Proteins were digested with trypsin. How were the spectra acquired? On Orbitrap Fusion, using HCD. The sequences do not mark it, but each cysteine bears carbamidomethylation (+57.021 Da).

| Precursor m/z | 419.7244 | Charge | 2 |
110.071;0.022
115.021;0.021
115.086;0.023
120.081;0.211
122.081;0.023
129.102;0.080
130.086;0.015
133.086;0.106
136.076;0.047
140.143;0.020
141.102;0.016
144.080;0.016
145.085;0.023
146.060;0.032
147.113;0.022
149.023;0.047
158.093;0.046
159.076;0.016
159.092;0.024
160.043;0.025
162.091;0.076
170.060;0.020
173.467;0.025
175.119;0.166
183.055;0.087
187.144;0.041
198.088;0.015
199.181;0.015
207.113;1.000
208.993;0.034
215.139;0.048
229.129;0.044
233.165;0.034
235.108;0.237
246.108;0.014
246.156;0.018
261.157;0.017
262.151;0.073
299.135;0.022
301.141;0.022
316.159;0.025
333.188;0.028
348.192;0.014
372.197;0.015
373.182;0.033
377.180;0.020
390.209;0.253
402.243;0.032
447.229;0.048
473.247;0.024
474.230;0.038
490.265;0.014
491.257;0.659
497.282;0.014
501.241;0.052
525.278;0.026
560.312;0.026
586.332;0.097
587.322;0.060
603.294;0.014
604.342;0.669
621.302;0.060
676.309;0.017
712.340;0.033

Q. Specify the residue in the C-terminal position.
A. Arginine, symbol R.

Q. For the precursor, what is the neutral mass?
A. 837.434 Da. Working: subtract the proton mass 1.00728 from the m/z, then multiply by 2.

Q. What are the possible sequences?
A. SFLTGSAR
Conf.: 99%

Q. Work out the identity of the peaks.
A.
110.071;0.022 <none>
115.021;0.021 <none>
115.086;0.023 <none>
120.081;0.211 <F immonium>
122.081;0.023 <none>
129.102;0.080 <none>
130.086;0.015 <none>
133.086;0.106 <none>
136.076;0.047 <none>
140.143;0.020 <none>
141.102;0.016 <none>
144.080;0.016 <none>
145.085;0.023 <none>
146.060;0.032 <none>
147.113;0.022 <none>
149.023;0.047 <none>
158.093;0.046 <y1-NH3>
159.076;0.016 <int(TG)>
159.092;0.024 <none>
160.043;0.025 <none>
162.091;0.076 <none>
170.060;0.020 <none>
173.467;0.025 <none>
175.119;0.166 <y1>
183.055;0.087 <none>
187.144;0.041 <int(LT-CO)>
198.088;0.015 <none>
199.181;0.015 <none>
207.113;1.000 <a2>
208.993;0.034 <none>
215.139;0.048 <int(LT)>
229.129;0.044 <y2-NH3>
233.165;0.034 <int(FL-CO)>
235.108;0.237 <b2>
246.108;0.014 <int(TGS)>
246.156;0.018 <y2>
261.157;0.017 <int(FL)>
262.151;0.073 <none>
299.135;0.022 <none>
301.141;0.022 <none>
316.159;0.025 <y3-NH3>
333.188;0.028 <y3>
348.192;0.014 <b3>
372.197;0.015 <y4-H2O>
373.182;0.033 <y4-NH3>
377.180;0.020 <none>
390.209;0.253 <y4>
402.243;0.032 <none>
447.229;0.048 <none>
473.247;0.024 <y5-H2O>
474.230;0.038 <y5-NH3>
490.265;0.014 <none>
491.257;0.659 <y5>
497.282;0.014 <none>
501.241;0.052 <none>
525.278;0.026 <none>
560.312;0.026 <none>
586.332;0.097 <y6-H2O>
587.322;0.060 <none>
603.294;0.014 <none>
604.342;0.669 <y6>
621.302;0.060 <none>
676.309;0.017 <none>
712.340;0.033 <none>